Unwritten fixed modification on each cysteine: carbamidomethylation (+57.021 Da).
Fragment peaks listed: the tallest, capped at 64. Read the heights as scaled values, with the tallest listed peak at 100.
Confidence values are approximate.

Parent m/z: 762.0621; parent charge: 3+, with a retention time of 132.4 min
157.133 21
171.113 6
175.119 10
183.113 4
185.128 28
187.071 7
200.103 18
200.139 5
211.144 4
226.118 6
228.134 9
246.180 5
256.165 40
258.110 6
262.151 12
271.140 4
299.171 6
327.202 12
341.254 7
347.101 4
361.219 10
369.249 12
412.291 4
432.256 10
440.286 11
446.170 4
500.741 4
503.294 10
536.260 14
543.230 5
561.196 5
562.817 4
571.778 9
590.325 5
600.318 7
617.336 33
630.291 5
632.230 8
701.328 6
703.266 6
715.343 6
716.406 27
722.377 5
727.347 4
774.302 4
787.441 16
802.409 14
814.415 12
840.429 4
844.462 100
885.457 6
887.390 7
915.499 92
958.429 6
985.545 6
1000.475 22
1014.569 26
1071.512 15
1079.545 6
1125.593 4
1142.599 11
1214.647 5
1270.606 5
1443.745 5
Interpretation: ALALACDVADAAQVAGAVNAAVSR (confident, 99%)
Modified residues: only the fixed ones
Calculated mass: 2283.1641 Da
Cleavages seen: 21 of 23
Source protein: 20-beta-hydroxysteroid dehydrogenase, putative (SPO3440, Q5LMX2)
Protein's organism: Ruegeria pomeroyi
Residues the ladder does not order: A1-L2, A12-Q13
Assignments:
157.133  a2+
171.113  int VA
175.119  y1+
185.128  b2+
187.071  int AD
200.103  int AQ
200.139  int QV-CO
228.134  int QV
256.165  b3+
258.110  int ADA
262.151  y2+
271.140  int AAQ
299.171  int AQV
341.254  a4+
347.101  int ACD
361.219  y3+
369.249  b4+
412.291  a5+
432.256  y4+
440.286  b5+
446.170  int ACDV
503.294  y5+
562.817  y12-H2O++
600.318  b6+
617.336  y6+
715.343  b7+
716.406  y7+
787.441  y8+
814.415  b8+
844.462  y9+
885.457  b9+
915.499  y10+
1000.475  b10+
1014.569  y11+
1071.512  b11+
1125.593  y12-NH3+
1270.606  b13+
Apparently also in the isolation window: GSEVGAHILSGAVLDPCGLDALIPDWKEK [z=4] - y4+ 590.325, y6+ 802.409, b12+ 1079.545, y10+ 1214.647

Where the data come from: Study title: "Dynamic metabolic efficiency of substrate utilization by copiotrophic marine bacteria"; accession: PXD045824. Organisms in this study: Alteromonas macleodii and Ruegeria pomeroyi DSS-3. Sample conditions: strain: DSS-3; material: cells; medium: glucose + acetate. Proteins were subjected to digestion with trypsin. Spectra from Orbitrap Fusion.